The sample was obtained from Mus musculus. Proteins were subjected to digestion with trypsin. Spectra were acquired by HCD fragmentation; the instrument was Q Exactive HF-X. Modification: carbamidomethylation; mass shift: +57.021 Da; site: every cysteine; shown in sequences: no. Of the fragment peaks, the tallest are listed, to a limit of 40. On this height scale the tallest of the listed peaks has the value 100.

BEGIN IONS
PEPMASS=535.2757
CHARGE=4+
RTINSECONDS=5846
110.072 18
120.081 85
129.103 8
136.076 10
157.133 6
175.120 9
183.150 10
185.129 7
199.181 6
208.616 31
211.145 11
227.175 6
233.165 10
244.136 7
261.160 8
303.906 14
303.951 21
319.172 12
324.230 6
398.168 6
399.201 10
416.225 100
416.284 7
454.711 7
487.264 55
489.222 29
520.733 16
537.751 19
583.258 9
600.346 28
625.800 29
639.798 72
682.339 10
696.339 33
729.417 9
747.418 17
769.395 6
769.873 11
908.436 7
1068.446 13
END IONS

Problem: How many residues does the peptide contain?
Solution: 18 residues.

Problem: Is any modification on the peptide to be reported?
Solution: Modifications to report: none.

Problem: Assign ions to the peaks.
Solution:
* 110.072 = immonium H
* 120.081 = immonium F
* 157.133 = int(LA-CO)
* 175.120 = y1
* 183.150 = int(PL-CO)
* 185.129 = int(LA)
* 199.181 = int(LL-CO)
* 208.616 = y4++
* 211.145 = int(PL)
* 227.175 = int(LL)
* 233.165 = int(LF-CO)
* 244.136 = y5++
* 261.160 = int(LF)
* 319.172 = y3
* 324.230 = int(PLL)
* 398.168 = b6++
* 399.201 = y4-NH3
* 416.225 = y4
* 454.711 = b7++
* 487.264 = y5
* 583.258 = b9++
* 600.346 = y6
* 639.798 = b10++
* 696.339 = b11++
* 729.417 = y7-H2O
* 747.418 = y7
* 769.873 = b12++
* 908.436 = b7
* 1068.446 = b8

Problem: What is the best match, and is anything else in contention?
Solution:
- HCFVHNLCPLLFLAPSGR | 0.99

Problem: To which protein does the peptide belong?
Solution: Single-strand selective monofunctional uracil DNA glycosylase (Smug1, Q6P5C5), residues 160 to 177.